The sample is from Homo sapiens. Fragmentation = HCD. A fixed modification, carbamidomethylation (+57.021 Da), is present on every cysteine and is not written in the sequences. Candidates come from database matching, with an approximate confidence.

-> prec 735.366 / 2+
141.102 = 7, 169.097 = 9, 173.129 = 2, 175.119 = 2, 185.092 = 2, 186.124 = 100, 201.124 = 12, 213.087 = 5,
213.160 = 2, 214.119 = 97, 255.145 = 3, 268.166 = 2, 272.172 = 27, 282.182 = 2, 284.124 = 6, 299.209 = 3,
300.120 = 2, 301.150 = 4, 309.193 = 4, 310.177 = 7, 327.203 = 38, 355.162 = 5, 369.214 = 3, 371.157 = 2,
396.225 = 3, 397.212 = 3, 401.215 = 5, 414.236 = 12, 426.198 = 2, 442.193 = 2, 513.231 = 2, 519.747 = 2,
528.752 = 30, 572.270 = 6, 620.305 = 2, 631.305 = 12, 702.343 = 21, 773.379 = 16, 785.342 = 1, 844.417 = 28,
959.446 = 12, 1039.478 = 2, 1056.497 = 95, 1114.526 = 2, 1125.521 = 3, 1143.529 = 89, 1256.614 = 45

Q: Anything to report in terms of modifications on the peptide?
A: No modification to report.

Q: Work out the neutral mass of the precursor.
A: Neutral mass = 2 × (m/z − 1.00728) = 1468.717 Da.

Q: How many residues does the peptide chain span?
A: It has 14 residues.

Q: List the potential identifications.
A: NVISPDAAATEEPR (99%)

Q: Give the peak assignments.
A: 173.129: internal IS-CO, 175.119: y1+, 185.092: internal SP, 186.124: a2+, 201.124: internal IS, 213.087: internal PD, 213.160: internal VI, 214.119: b2+, 255.145: y2-NH3+, 272.172: y2+, 284.124: internal PDA, 299.209: a3+, 300.120: internal SPD, 309.193: b3-H2O+, 310.177: b3-NH3+, 327.203: b3+, 355.162: internal PDAA, 371.157: internal SPDA, 396.225: b4-H2O+, 397.212: b4-NH3+, 401.215: y3+, 414.236: b4+, 426.198: internal PDAAA, 513.231: y4-NH3+, 519.747: y10-H2O++, 528.752: y10++, 572.270: y11++, 631.305: y5+, 702.343: y6+, 773.379: y7+, 844.417: y8+, 959.446: y9+, 1039.478: y10-NH3+, 1056.497: y10+, 1125.521: y11-H2O+, 1143.529: y11+, 1256.614: y12+

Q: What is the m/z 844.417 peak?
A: You are looking at y8+ at m/z 844.417, which corresponds to the last 8 residues (AAATEEPR), charge 1+.

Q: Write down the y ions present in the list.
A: y1, y2, y3, y5, y6, y7, y8, y9, y10, y11 and y12.

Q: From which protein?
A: Protocadherin-12 (PCDH12, Q9NPG4), residues 1072 to 1085.